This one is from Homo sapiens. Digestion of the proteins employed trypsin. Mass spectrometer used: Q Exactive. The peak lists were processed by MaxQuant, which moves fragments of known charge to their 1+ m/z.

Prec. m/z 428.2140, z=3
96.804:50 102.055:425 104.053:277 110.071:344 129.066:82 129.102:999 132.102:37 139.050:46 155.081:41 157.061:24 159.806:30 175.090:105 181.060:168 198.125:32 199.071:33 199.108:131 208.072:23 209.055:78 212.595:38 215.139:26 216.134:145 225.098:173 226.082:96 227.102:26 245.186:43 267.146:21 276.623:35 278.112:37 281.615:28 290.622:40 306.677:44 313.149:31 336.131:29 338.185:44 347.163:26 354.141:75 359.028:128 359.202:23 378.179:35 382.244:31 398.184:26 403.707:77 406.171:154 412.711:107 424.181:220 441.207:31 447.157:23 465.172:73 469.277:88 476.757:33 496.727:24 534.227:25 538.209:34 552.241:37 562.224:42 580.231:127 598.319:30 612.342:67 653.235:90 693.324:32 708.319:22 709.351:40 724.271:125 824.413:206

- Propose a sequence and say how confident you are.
  #1 ENSKPEESHLL | confident

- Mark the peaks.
  a1 at 102.055, immonium H at 110.071, y1 at 132.102, b2-H2O at 226.082, y2 at 245.186, internal-ESH-H2O at 336.131, internal-SHL at 338.185, internal-ESH at 354.141, y3 at 382.244, y7-H2O 2+ at 403.707, y7 2+ at 412.711, b4-H2O at 441.207, y4 at 469.277, y8 2+ at 476.757, y5 at 598.319, internal-PEESHL at 693.324, y6-H2O at 709.351, y7 at 824.413